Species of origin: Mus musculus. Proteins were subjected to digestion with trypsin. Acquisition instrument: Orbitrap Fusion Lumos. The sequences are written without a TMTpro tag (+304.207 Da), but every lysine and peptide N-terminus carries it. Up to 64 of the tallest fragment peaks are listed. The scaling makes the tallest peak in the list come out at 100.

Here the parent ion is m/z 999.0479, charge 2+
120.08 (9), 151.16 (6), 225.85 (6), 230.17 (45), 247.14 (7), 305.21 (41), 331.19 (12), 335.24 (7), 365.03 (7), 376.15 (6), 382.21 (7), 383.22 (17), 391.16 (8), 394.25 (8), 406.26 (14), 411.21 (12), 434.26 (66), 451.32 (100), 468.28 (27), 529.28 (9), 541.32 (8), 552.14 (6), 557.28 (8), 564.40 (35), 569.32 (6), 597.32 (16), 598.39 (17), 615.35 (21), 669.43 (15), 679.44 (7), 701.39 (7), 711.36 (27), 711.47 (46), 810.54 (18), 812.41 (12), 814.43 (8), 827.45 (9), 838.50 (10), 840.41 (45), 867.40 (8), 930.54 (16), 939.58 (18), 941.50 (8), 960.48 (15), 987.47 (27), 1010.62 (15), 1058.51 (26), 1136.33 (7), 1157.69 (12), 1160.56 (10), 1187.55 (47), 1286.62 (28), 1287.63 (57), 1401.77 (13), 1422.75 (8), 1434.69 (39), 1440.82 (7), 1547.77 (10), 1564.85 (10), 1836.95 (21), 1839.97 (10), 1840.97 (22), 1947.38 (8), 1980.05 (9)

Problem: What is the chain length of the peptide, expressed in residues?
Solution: 11 residues.

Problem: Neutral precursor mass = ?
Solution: Take the m/z, subtract 1.00728, multiply what remains by 2, and you get 1996.081 Da.

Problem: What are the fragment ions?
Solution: {"y1": 451.32, "y2": 564.40, "y3": 711.47, "y4": 810.54, "y5": 939.58, "y6": 1010.62, "y7": 1157.69, "b1": 434.26, "b2": 597.32, "b3": 711.36, "b4": 840.41, "b5": 987.47, "b6": 1058.51, "b7": 1187.55, "b8": 1286.62, "a1": 406.26, "a2": 569.32, "a4": 812.41, "int. VF": 247.14, "int. NEF": 391.16, "Imm-F": 120.08, "cleaved tag": 305.21}

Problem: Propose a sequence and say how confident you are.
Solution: EYNEFAEVFLK [near certain]

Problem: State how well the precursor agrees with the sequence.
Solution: The theoretical value, m/z 999.0474, yields a relative error of +0.5 ppm.

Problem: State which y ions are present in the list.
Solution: y1, y2, y3, y4, y5, y6 and y7.

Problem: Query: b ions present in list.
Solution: b1, b2, b3, b4, b5, b6, b7 and b8.